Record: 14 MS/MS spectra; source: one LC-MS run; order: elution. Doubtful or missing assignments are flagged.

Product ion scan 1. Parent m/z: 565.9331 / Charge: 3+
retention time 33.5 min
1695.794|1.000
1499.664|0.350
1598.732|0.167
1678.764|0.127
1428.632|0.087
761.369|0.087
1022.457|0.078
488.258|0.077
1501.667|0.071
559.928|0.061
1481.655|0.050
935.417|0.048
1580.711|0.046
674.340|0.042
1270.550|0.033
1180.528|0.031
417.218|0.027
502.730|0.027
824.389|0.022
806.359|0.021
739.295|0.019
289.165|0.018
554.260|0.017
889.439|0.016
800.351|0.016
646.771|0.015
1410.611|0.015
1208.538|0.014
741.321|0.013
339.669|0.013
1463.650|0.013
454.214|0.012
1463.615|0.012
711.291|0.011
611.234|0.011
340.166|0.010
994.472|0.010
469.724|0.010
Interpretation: PVATGHDEQSWAQNR (prob. 99%)
Elemental formula: C71H106N24O25
Monoisotopic mass: 1694.7761 Da
Intensity explained: 84%
Assignments: y2 = 289.165 | b7²⁺ = 339.669 | y3 = 417.218 | y4 = 488.258 | b10-H2O²⁺ = 502.730 | prec-H2O³⁺ = 559.928 | y5 = 674.340 | y13-H2O²⁺ = 741.321 | y6 = 761.369 | y7 = 889.439 | b9 = 935.417 | b10 = 1022.457 | b11 = 1208.538 | y10 = 1270.550 | y12-H2O = 1410.611 | y12 = 1428.632 | y13-H2O = 1481.655 | y13 = 1499.664 | y14-H2O = 1580.711 | y14 = 1598.732 | prec = 1695.794

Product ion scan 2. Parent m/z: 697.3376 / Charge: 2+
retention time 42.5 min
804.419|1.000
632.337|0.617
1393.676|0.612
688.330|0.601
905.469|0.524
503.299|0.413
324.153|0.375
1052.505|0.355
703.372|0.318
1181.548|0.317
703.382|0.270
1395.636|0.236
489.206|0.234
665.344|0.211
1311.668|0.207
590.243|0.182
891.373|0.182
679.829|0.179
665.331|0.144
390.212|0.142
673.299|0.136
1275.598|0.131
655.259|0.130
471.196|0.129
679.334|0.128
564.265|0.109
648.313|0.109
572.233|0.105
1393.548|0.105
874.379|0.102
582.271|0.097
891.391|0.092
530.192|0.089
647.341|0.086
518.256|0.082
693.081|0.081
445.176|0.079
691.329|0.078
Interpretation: (fo)-VTEMTTAELQSR (prob. 85%)
Elemental formula: C56H96N16O23S
Monoisotopic mass: 1392.6555 Da
Intensity explained: 51%
Protein: Internal (Core) protein (A0A6M4B765)
Assignments: y3 = 390.212 | b4-H2O = 471.196 | b4 = 489.206 | y4 = 503.299 | b5-H2O = 572.233 | b5 = 590.243 | y5 = 632.337 | b6-H2O = 673.299 | prec-H2O²⁺ = 688.330 | y6 = 703.372 | y7 = 804.419 | b8 = 891.373 | y8 = 905.469

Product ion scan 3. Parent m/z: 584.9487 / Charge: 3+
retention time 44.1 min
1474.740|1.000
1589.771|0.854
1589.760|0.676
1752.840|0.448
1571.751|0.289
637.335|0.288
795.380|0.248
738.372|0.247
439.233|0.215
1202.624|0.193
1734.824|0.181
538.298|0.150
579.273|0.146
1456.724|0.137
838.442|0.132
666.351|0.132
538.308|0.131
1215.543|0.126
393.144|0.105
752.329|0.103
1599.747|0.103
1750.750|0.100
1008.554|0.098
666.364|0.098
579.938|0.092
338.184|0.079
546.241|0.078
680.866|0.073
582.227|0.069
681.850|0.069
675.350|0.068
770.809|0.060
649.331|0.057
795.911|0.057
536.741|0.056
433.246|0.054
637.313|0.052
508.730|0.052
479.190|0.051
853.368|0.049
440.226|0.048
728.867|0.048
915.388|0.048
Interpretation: YDNSAH(cam)GLTAQVTYR (prob. 75%)
Assignments: y2 = 338.184 | b3 = 393.144 | y3 = 439.233 | b9²⁺ = 508.730 | y4 = 538.298 | prec-NH3³⁺ = 579.273 | y11²⁺ = 637.335 | y5-NH3 = 649.331 | y5 = 666.351 | y13-H2O²⁺ = 728.867 | y14²⁺ = 795.380 | y7 = 838.442 | b8 = 915.388 | y9 = 1008.554 | y10 = 1202.624 | b11 = 1215.543 | y13-H2O = 1456.724 | y13 = 1474.740 | y14-H2O = 1571.751 | y14 = 1589.771 | prec = 1752.840

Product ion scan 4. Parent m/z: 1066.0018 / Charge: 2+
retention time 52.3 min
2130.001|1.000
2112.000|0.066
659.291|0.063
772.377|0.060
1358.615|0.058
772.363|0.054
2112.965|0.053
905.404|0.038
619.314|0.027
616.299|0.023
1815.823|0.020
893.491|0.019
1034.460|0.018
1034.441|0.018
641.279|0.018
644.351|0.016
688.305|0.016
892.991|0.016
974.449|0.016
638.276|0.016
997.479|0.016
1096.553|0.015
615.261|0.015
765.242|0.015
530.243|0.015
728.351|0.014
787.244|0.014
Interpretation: ALESEELPQVEGNDAANTSR selected as M+1 (prob. 90%)
Elemental formula: C86H140N26O37
Monoisotopic mass: 2128.9873 Da
Intensity explained: 77%
Assignments: b5 = 530.243 | y6 = 619.314 | b6-H2O = 641.279 | b6 = 659.291 | b7 = 772.377 | y9 = 905.404 | b9 = 997.479 | y10 = 1034.441 | b10 = 1096.553 | y13 = 1358.615 | prec = 2130.001

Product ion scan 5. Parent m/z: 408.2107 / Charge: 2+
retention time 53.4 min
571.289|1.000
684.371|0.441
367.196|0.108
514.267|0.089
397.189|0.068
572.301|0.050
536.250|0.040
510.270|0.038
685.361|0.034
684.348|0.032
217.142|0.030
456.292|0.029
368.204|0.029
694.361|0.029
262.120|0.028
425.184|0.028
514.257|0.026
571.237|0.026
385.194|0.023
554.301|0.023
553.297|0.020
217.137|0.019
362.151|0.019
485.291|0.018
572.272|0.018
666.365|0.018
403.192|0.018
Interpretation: MIGFGYK (prob. 99%)
Elemental formula: C39H58N8O9S
Monoisotopic mass: 814.4047 Da
Intensity explained: 74%
Assignments: a2 = 217.137 | int(GFG) = 262.120 | y3 = 367.196 | int(GFGY) = 425.184 | y4 = 514.267 | y5 = 571.289 | y6 = 684.371

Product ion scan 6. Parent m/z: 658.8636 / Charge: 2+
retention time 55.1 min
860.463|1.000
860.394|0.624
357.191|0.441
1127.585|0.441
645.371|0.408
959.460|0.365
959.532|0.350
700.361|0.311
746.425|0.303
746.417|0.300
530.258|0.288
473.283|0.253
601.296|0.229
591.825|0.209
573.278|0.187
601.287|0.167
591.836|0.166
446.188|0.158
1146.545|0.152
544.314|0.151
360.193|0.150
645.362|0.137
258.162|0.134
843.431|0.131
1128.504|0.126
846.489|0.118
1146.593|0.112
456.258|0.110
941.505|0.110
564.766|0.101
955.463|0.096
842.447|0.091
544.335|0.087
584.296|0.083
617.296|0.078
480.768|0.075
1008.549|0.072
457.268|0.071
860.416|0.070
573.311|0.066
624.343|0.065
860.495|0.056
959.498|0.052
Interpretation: AVWVNTTAGQLR selected as M+1 (prob. 99%)
Elemental formula: C58H94N18O17
Monoisotopic mass: 1314.7044 Da
Intensity explained: 44%
Assignments: b3 = 357.191 | b4 = 456.258 | y4 = 473.283 | y5 = 544.314 | y10²⁺ = 573.311 | y6 = 645.371 | y7 = 746.417 | y8-H2O = 842.447 | b8 = 843.431 | y8 = 860.463 | y9-H2O = 941.505 | y9 = 959.532 | y10-H2O = 1127.585

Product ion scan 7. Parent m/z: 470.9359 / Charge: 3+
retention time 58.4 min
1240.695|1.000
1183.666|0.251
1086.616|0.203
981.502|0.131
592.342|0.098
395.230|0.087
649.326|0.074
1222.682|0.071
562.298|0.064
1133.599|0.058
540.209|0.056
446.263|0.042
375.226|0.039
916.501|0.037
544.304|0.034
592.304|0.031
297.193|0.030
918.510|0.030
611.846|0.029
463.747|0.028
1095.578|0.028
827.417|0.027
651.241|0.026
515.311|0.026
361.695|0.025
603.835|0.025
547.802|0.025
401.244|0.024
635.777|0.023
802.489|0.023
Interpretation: GLGPGLDGK(cam)LADIK (prob. 70%)
Assignments: y3 = 375.226 | y11³⁺ = 395.230 | y7²⁺ = 401.244 | y4 = 446.263 | y9²⁺ = 515.311 | b7-H2O = 592.304 | y11²⁺ = 592.342 | y12-H2O²⁺ = 611.846 | b8-H2O = 649.326 | y8 = 916.501 | y10 = 1086.616 | b12-H2O = 1133.599 | y11 = 1183.666 | y12-H2O = 1222.682 | y12 = 1240.695

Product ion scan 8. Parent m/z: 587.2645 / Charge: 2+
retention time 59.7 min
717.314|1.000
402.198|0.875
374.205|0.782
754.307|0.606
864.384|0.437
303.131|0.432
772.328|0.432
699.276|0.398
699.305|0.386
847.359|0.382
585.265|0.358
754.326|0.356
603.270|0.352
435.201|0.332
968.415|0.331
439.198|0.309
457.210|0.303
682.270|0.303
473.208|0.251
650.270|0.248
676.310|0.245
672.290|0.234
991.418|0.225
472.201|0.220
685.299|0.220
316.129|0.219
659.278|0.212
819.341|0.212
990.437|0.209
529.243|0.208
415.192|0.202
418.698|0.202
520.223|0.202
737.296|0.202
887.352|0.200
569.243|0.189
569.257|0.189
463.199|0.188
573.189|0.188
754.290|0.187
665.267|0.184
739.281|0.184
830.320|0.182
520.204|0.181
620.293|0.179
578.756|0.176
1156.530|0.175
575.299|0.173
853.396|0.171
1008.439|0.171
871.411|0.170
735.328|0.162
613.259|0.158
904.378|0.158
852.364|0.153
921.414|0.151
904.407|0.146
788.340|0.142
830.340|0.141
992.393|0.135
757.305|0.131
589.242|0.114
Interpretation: STNVSNNFGSF (prob. 99%)
Elemental formula: C50H72N14O19
Monoisotopic mass: 1172.5098 Da
Intensity explained: 56%
Protein: Uncharacterized protein (A0A6M4B9K2)
Assignments: b3 = 303.131 | int(SNN) = 316.129 | a4 = 374.205 | b4 = 402.198 | int(NVSN) = 415.192 | y4-H2O = 439.198 | y4 = 457.210 | b5-NH3 = 472.201 | prec-NH3²⁺ = 578.756 | b6-H2O = 585.265 | b6 = 603.270 | y6 = 685.299 | b7-H2O = 699.305 | b7 = 717.314 | y7-H2O = 754.307 | y7 = 772.328 | b8-NH3 = 847.359 | y8-H2O = 853.396 | b8 = 864.384 | y8 = 871.411 | b9-NH3 = 904.378 | b9 = 921.414 | y9-NH3 = 968.415 | b10-H2O = 990.437 | b10-NH3 = 991.418 | b10 = 1008.439

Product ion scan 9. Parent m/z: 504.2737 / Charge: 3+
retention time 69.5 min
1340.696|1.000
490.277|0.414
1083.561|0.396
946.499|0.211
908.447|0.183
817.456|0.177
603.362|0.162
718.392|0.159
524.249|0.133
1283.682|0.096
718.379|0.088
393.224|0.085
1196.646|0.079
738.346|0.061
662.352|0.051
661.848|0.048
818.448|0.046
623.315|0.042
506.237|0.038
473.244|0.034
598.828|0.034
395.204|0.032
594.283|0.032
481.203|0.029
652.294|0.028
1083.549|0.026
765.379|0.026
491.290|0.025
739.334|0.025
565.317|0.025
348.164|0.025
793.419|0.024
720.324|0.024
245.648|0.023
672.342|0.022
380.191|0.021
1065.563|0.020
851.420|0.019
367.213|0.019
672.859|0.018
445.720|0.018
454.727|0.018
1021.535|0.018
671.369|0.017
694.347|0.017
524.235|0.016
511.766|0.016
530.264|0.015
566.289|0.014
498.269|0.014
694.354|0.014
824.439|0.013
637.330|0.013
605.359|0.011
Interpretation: GLGSIHEVDLPAFR (prob. 99%)
Elemental formula: C68H107N19O20
Monoisotopic mass: 1509.7940 Da
Intensity explained: 78%
Protein: Uncharacterized protein (A0A6M4B9T0)
Assignments: int(IHE) = 380.191 | y3 = 393.224 | int(GSIH) = 395.204 | b9-H2O²⁺ = 445.720 | b9²⁺ = 454.727 | int(HEVD) = 481.203 | y4 = 490.277 | prec-H2O³⁺ = 498.269 | y10²⁺ = 598.828 | y5 = 603.362 | y12-H2O²⁺ = 661.848 | y12-H2O²⁺ iso1 = 662.352 | b7 = 694.354 | y6 = 718.392 | b8 = 793.419 | y7 = 817.456 | b9 = 908.447 | y8 = 946.499 | b10 = 1021.535 | y9 = 1083.561 | y10 = 1196.646 | y11 = 1283.682 | y12 = 1340.696

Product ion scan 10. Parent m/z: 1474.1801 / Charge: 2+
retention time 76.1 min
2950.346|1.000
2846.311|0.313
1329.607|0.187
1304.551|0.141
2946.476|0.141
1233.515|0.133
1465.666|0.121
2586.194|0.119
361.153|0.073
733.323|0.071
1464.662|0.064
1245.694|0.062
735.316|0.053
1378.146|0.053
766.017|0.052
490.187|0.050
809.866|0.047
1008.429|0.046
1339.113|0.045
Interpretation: TC(cam)DIKDPAQNITWVAPEGTGGPNYPNM selected as M+1 (prob. 60%)
Assignments: y3 = 361.153 | b6 = 733.323 | y6 = 735.316 | y12 = 1233.515 | y13 = 1304.551 | prec-H2O²⁺ = 1464.662 | b24 = 2586.194

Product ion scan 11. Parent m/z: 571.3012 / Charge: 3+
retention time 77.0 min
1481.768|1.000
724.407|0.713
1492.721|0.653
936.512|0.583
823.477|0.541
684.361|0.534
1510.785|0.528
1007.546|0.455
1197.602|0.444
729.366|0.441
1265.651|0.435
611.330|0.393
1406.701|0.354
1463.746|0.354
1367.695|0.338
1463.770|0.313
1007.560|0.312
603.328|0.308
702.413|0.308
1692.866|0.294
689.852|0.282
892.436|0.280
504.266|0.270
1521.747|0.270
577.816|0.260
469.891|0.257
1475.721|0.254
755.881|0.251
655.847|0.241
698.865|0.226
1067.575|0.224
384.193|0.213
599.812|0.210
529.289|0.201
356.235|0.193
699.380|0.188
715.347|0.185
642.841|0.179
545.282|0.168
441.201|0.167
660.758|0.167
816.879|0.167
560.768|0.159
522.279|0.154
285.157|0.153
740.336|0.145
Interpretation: GAVNGLMNEVLEGHIR selected as M+3 (prob. 65%) / GAVN(deam)GLMNEVLEGHIR selected as M+2 (prob. 25%)
Assignments for the first candidate: int(AVN) = 285.157 | y5 = 611.330 | y11²⁺ = 655.847 | y12²⁺ = 684.361 | y6 = 724.407 | b8-NH3 = 740.336 | y7 = 823.477 | y10 = 1197.602 | y12 = 1367.695 | y13-H2O = 1463.746 | y13 = 1481.768

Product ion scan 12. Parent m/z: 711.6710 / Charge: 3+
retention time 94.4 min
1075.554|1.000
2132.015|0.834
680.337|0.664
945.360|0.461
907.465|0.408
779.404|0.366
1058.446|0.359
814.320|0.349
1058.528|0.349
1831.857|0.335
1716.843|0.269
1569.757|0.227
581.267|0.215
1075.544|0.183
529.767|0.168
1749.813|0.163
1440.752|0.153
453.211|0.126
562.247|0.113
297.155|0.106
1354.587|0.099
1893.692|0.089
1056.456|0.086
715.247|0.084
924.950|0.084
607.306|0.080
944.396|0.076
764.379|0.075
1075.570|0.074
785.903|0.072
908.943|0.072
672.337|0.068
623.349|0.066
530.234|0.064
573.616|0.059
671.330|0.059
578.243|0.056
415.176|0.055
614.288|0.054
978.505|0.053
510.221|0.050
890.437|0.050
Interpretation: DALDFEVMIPAQVVQYDR plus an aluminium ion in place of three protons (+23.958 Da), site not determined (prob. 90%)
Protein: Baseplate (A0A6M4B767)
Assignments: int(PAQ) = 297.155 | y3 = 453.211 | y9-NH3²⁺ = 529.767 | b5 = 562.247 | y4 = 581.267 | int(PAQVVQ) = 623.349 | y5 = 680.337 | b6 = 715.247 | y6 = 779.404 | b7 = 814.320 | y7-NH3 = 890.437 | y7 = 907.465 | b8 = 945.360 | y8 = 978.505 | b9 = 1058.446 | y9-NH3 = 1058.528 | y9 = 1075.554 | b12 = 1354.587

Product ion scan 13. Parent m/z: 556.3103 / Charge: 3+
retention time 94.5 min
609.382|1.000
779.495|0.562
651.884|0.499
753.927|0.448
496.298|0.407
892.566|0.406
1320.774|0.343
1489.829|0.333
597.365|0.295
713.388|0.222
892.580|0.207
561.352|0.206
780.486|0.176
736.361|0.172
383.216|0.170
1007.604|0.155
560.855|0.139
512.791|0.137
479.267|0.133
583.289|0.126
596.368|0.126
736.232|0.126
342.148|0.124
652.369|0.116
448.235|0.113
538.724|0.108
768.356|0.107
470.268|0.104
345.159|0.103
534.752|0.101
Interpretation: SAWEALDLGILLAHR selected as M+2 (prob. 99%)
Elemental formula: C76H121N21O21
Monoisotopic mass: 1663.9046 Da
Intensity explained: 71%
Assignments: b3 = 345.159 | y3 = 383.216 | y4-NH3 = 479.267 | y4 = 496.298 | y10²⁺ = 560.855 | y10²⁺ iso1 = 561.352 | y11²⁺ = 596.368 | y5 = 609.382 | y12-H2O²⁺ = 651.884 | y12-NH3²⁺ = 652.369 | y13²⁺ = 753.927 | y7 = 779.495 | y8 = 892.566 | y9 = 1007.604 | y12 = 1320.774 | y13-NH3 = 1489.829

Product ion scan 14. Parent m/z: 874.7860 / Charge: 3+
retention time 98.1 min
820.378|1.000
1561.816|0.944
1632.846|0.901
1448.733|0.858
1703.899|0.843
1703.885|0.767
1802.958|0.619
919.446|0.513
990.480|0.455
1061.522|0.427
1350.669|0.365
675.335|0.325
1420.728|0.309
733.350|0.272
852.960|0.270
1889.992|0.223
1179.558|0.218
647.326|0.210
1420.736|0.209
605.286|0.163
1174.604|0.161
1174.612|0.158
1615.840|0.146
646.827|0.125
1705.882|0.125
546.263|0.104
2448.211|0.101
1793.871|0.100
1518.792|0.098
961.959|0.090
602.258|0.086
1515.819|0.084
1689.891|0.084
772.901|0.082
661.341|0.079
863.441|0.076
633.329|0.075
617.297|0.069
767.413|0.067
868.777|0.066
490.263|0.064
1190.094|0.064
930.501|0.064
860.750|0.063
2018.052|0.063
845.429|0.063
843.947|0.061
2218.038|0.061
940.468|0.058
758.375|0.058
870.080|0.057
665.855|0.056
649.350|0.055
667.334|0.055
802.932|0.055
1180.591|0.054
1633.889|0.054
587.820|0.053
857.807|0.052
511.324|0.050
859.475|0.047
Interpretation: AHQQLADWSAALGVLAAVSQDDTVR (prob. 99%)
Elemental formula: C113H180N34O38
Monoisotopic mass: 2621.3198 Da
Intensity explained: 68%
Assignments: y4 = 490.263 | y5 = 605.286 | b12²⁺ = 646.827 | b6 = 649.350 | y13²⁺ = 665.855 | b13²⁺ = 675.335 | y6 = 733.350 | b15-NH3²⁺ = 772.901 | y7 = 820.378 | b17-NH3²⁺ = 843.947 | prec-H2O³⁺ = 868.777 | y8 = 919.446 | y9 = 990.480 | y10 = 1061.522 | y11 = 1174.604 | b11 = 1179.558 | a14 = 1420.736 | b14 = 1448.733 | b15 = 1561.816 | b16-NH3 = 1615.840 | b16 = 1632.846 | b17 = 1703.885 | b18 = 1802.958 | b19 = 1889.992 | b20 = 2018.052 | b24 = 2448.211

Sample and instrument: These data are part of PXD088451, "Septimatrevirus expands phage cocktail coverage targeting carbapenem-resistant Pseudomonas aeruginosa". enzyme=trypsin. The mass spectrometer used for acquisition was timsTOF HT.